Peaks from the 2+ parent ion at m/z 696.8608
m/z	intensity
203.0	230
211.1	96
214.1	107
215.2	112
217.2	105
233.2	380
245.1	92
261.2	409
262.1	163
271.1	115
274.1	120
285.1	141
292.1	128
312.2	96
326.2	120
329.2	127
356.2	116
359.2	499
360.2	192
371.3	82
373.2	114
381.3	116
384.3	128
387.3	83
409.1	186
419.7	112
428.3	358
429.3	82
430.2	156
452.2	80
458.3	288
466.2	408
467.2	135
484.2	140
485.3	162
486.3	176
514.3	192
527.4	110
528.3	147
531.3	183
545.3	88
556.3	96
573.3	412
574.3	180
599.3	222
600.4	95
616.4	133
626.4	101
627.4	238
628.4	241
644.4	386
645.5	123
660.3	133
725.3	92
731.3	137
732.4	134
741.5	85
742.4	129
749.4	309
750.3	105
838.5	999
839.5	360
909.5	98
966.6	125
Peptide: LFVGNLPFNVDSA
ID confidence: almost certain
Mods: none | Error: -1.1 ppm | Cleavages seen: 6 of 12 | Observed mass: 1391.707 Da | Peptide ends: one end was not made by the enzyme
Annotation:
233.2 → a2
261.2 → b2
274.1 → y3-H2O
292.1 → y3
360.2 → b3
514.3 → b5-NH3
531.3 → b5
626.4 → b6-H2O
627.4 → b6-NH3
644.4 → b6
645.5 → b6+i
731.3 → y7-H2O
741.5 → b7
749.4 → y7
750.3 → y7+i

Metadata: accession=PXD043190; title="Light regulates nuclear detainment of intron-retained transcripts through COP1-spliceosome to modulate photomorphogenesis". The sample was obtained from Arabidopsis thaliana. Recorded for this sample: genotype: DCS5 overexpression (YFP tag); treatment: immunoprecipitation bait DCS5 (YFP tag). Protease for the digest: trypsin. MS2 spectra: HCD, acquired on Orbitrap Fusion. Fragment m/z values are accurate only to about 0.5.